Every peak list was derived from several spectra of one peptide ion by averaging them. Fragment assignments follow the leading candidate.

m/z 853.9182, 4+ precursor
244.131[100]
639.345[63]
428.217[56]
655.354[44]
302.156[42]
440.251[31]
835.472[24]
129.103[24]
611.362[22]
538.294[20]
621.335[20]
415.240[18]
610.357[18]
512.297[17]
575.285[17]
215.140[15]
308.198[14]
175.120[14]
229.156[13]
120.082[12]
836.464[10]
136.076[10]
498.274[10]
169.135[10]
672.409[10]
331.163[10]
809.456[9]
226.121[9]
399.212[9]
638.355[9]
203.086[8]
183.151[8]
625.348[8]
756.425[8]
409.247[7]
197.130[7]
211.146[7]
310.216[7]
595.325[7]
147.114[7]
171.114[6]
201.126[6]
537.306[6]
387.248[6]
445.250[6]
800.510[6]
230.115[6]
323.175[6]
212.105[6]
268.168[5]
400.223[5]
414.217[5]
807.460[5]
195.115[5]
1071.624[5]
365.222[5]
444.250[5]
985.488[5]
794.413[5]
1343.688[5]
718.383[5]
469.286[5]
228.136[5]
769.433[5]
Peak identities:
* 175.12 = y1 +R
* 672.41 = y6
* 800.51 = y7 +K
* 1071.62 = y10 +GDV
* 807.46 = y16 2+
* 203.09 = b2 +MA
* 136.08 = imm(Y)
Best match: MAM[Oxidation]HGVDTPIDYLN[Deamidated]SHGTSTPVGDVKELAAIR - 50%; M[Oxidation]AMHGVDTPIDYLN[Deamidated]SHGTSTPVGDVKELAAIR - 5%
The peaks do not settle the modification site.

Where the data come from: The origin of the sample is Escherichia coli. Fragmentation used: HCD.